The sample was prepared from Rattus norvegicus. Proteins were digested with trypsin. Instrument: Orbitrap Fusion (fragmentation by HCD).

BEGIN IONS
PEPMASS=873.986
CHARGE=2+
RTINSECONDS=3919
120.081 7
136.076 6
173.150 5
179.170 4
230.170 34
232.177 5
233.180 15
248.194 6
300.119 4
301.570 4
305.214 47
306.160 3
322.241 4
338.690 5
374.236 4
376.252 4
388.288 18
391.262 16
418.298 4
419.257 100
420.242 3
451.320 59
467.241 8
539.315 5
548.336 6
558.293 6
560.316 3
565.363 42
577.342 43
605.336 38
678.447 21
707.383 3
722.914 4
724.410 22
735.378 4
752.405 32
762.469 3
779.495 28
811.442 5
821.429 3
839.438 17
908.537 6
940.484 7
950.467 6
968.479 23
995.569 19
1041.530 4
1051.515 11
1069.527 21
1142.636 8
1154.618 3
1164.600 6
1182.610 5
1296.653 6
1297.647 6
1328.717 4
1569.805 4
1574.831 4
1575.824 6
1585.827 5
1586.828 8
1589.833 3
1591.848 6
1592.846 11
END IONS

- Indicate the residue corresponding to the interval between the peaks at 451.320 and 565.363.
  A residue mass of 114.043, that of asparagine (N), matches the observed gap of 114.043.

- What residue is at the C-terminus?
  Lysine [K].

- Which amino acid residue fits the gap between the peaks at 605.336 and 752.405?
  Delta = 147.069; match: phenylalanine (F) (residue mass 147.068).

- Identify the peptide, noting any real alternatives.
  1. [+304.2071]-NWFSETLNK[+304.2071], almost certain, 99%

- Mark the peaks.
  451.32 is y1, 565.36 is y2, 678.45 is y3, 779.50 is y4, 908.54 is y5, 995.57 is y6, 1142.64 is y7, 1328.72 is y8, 419.26 is b1, 605.34 is b2, 752.41 is b3, 839.44 is b4, 968.48 is b5, 1069.53 is b6, 1182.61 is b7, 1296.65 is b8, 548.34 is y2-NH3, 762.47 is y4-NH3, 735.38 is b3-NH3, 821.43 is b4-H2O, 950.47 is b5-H2O, 1051.52 is b6-H2O, 1164.60 is b7-H2O, 391.26 is a1, 577.34 is a2, 724.41 is a3, 811.44 is a4, 940.48 is a5, 1041.53 is a6, 1154.62 is a7, 120.08 is immonium F, 305.21 is cleaved tag, 1297.65 is b8 isotope

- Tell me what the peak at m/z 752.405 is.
  m/z 752.405, ion b3, the first 3 residues (NWF), charge 1+.

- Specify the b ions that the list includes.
  b1, b2, b3, b4, b5, b6, b7 and b8.